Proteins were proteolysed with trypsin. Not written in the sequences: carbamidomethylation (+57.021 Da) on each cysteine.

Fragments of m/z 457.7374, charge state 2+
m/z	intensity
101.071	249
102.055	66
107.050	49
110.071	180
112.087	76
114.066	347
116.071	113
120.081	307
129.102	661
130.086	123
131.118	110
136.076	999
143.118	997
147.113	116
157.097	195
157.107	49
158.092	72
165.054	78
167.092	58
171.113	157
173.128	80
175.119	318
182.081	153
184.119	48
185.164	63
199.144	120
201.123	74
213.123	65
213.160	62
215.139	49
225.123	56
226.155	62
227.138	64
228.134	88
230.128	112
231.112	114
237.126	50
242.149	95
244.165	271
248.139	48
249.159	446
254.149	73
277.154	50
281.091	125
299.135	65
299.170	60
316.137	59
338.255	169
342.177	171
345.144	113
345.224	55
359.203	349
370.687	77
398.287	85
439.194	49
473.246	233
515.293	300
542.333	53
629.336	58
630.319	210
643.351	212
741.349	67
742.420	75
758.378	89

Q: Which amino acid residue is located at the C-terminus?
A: Arginine, i.e. R.

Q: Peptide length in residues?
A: It contains 8 residues.

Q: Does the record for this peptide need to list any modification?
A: Yes, the peptide bears carbamylation on the N-terminus.

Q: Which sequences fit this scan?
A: [+43.0058]-LQDGVPSR
Probability correct: 90%

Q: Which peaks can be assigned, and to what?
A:
175.119: y(1)
359.203: y(3)
515.293: y(5)
630.319: y(6)
758.378: y(7)
157.097: b(1)
157.107: y(1)-H2O
158.092: y(1)-NH3
342.177: y(3)-NH3
741.349: y(7)-NH3
370.687: y(7)-H2O 2+
439.194: b(4)-H2O
129.102: a(1)
254.149: internal GVP
101.071: imm Q
112.087: imm R-NH3

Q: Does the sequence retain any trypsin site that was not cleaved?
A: No missed cleavages.